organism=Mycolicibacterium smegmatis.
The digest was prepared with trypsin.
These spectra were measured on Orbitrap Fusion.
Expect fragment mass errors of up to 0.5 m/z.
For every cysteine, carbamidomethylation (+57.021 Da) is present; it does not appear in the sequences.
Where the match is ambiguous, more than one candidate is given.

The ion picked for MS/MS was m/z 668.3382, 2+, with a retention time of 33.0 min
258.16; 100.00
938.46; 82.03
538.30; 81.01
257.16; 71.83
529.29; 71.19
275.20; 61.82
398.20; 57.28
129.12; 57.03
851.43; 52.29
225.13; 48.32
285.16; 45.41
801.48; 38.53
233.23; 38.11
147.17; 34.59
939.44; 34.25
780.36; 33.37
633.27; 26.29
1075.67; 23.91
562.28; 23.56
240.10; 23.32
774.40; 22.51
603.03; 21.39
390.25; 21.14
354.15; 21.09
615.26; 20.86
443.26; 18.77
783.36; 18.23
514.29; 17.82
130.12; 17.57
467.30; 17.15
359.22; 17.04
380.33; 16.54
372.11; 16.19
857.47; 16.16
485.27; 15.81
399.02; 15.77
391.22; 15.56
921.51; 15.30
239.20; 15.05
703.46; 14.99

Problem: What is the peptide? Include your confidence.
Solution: LFHSAFATADQK - 99%

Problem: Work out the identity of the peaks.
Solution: 129.12: y1-H2O | 147.17: y1 | 233.23: a2 | 257.16: y2-H2O | 258.16: y2-NH3 | 275.20: y2 | 372.11: y3-H2O | 380.33: b3-H2O | 390.25: y3 | 398.20: b3 | 399.02: b3 M+1 | 443.26: y4-H2O | 467.30: b4-H2O | 485.27: b4 | 538.30: b5-H2O or y10(2+) | 562.28: y5 | 603.03: y11-H2O(2+) | 615.26: y6-H2O | 633.27: y6 | 703.46: b6 | 774.40: b7 | 780.36: y7 | 851.43: y8 | 857.47: b8-H2O | 921.51: y9-NH3 | 938.46: y9 | 939.44: y9 M+1 | 1075.67: y10

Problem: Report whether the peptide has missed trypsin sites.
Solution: No missed cleavages.